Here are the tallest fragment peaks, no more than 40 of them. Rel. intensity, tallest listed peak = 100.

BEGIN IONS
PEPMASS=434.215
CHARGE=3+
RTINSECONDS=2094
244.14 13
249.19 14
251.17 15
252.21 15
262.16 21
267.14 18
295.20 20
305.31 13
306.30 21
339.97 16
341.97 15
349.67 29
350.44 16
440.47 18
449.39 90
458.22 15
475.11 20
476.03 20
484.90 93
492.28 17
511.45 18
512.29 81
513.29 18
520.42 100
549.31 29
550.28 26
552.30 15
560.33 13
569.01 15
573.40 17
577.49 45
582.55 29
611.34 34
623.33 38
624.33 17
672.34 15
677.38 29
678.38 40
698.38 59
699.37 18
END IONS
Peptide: M(ox)NAAAQSVDIHK (prob. 0.99)
Calculated mass: 1299.6241 Da
Residues whose order the peaks leave open: D9-K12
Interpreted peaks: 262.16 (b2), 267.14 (y2-17), 306.30 (y5^2), 349.67 (y6^2), 449.39 (y8^2), 475.11 (b5), 484.90 (y9^2), 512.29 (y4), 513.29 (y4 isotope), 520.42 (y10^2), 577.49 (y11^2), 611.34 (y5), 698.38 (y6), 699.37 (y6 isotope)

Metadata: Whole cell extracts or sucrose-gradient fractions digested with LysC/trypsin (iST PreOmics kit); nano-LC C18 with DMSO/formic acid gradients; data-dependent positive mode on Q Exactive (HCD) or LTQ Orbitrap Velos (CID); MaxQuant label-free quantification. The sample: organism: Bdellovibrio bacteriovorus; material: cells; extract: sucrose gradient top fraction (soluble cytosolic proteins); method: LTQ Orbitrap Velos, CID, 120 min stepped gradient. The protease used was trypsin. Fragmentation used: CID. Fragments were measured at unit resolution, so match them within 0.5 m/z.